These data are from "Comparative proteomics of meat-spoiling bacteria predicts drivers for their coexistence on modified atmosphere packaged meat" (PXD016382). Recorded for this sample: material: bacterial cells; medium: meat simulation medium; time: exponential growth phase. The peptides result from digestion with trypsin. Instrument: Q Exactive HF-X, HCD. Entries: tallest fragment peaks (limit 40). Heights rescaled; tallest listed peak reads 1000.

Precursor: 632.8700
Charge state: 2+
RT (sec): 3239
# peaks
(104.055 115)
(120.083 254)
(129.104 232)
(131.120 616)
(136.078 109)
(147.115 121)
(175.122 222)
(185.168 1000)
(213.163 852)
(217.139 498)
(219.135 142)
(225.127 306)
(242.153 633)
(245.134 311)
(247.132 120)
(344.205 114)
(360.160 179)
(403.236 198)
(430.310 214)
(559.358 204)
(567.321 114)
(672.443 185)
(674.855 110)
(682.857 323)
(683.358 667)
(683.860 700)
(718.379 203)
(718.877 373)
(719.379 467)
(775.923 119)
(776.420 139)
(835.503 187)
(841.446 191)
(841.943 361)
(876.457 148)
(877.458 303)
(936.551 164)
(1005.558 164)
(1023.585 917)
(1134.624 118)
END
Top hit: LQSTYIEGLLK
Probability: 99%
Alternative assignments: none
Precursor mass error: +14.2 ppm
Share of listed intensity explained: 28%
Cleavages seen: 7 of 10
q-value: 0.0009
Measured neutral mass: 1263.725 Da
Annotated peaks: y1-18 = 129.104, imm(Y) = 136.078, y1 = 147.115, b2-17 = 225.127, b2 = 242.153, y4 = 430.310, y5 = 559.358, y10-18^2 = 567.321, y6 = 672.443, y7 = 835.503, y8 = 936.551, y9 = 1023.585, y10-17 = 1134.624